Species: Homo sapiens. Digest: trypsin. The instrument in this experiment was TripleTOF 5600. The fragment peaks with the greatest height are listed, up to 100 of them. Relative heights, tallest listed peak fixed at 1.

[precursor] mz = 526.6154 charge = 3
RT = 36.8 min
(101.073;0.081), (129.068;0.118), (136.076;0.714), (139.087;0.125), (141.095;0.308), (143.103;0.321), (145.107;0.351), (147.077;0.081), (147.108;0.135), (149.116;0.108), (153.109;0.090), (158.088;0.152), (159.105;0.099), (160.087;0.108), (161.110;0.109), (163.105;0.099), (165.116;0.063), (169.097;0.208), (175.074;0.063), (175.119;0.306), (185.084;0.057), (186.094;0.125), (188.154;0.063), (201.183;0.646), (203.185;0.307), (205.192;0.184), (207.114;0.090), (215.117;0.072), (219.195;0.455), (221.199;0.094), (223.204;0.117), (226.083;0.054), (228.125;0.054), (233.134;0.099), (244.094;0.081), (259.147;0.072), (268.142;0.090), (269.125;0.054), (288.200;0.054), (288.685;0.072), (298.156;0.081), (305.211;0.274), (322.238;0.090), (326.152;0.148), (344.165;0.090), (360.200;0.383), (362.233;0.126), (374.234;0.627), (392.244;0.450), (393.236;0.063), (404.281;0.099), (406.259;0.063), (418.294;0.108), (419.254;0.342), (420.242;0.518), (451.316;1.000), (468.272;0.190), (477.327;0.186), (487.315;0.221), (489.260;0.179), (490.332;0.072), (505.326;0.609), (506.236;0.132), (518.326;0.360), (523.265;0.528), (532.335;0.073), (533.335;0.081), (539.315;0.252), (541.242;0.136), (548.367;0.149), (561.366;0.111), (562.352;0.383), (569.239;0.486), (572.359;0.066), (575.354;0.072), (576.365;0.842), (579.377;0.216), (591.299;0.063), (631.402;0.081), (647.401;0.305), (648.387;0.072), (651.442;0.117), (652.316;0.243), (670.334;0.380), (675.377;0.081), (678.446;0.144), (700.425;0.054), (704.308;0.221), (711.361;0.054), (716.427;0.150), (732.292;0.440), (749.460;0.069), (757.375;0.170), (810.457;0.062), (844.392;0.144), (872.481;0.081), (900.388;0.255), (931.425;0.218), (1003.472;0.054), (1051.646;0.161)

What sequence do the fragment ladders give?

The precursor at m/z 526.6154, charge 3+, has a neutral mass of 1576.824 Da.

The y ions, taken from the C-terminus, build up from water plus a proton (19.018):
y1 175.119: +156.101 = R
y3 360.200: +185.081 = possibly A + N, or G + Q (order not shown)
y4 523.265: +163.065 = Y
y5 670.334: +147.069 = F
y6 757.375: +87.041 = S
y7 844.392: +87.017 = S
y8 931.425: +87.033 = S
The last y ion falls 646.41 short of MH+, which corresponds to a gap (residues unknown)

b ladder (N-terminus first), start = proton (1.007):
b1 392.244: +391.237 = S with the terminal +304.21
b2 505.326: +113.082 = L/I
b3 576.365: +71.039 = A
b4 647.401: +71.036 = A

Together the steps give (itraq8)-SLAASSSFY[gap 185.081]R, with each open stretch written as its mass. Each L may be isoleucine.

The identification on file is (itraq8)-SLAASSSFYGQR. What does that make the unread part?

- GQ: calculated 185.080, observed 185.081
Its calculated mass is 1576.815 Da, and the precursor gives 1576.824.

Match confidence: 99%
Marked peaks: 175.119 y1, 360.200 y3, 523.265 y4, 670.334 y5, 757.375 y6, 844.392 y7, 931.425 y8, 392.244 b1, 505.326 b2, 576.365 b3, 647.401 b4, 506.236 y4-NH3, 487.315 b2-H2O, 716.427 b5-H2O, 477.327 a2, 548.367 a3, 136.076 imm(Y), 305.211 cleaved tag